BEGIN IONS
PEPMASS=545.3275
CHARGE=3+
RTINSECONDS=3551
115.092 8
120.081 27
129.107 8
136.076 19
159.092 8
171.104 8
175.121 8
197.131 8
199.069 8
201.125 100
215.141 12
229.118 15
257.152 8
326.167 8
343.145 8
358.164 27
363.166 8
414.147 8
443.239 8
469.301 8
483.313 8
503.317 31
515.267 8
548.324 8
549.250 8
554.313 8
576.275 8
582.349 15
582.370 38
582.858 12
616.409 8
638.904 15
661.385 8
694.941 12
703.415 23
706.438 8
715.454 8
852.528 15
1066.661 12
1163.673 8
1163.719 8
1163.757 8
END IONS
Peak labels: {"a2": 201.125, "y11²⁺": 582.370, "y5": 503.317, "b3": 358.164, "y13²⁺": 703.415, "b2": 229.118, "y12²⁺": 638.904, "y8": 852.528, "y4-NH3²⁺": 215.141, "y10": 1066.661, "y9²⁺": 483.313, "int. PTIHV": 548.324, "y6": 616.409, "y11": 1163.719}
Call: DLEIPTIHVLGSLVK
Conf.: near certain
PTMs: none
Molecular formula: C75H128N18O22
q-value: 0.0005
Neutral mass: 1632.961 Da

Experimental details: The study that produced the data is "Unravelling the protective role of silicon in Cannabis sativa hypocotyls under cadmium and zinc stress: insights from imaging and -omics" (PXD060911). In terms of species, the sample is from Cannabis sativa. Sample details: material: hypocotyl; treatment: cadmium + silicon. The peptides come from proteins digested with trypsin. The peptide ions were fragmented by CID; the mass spectrometer was TripleTOF 6600.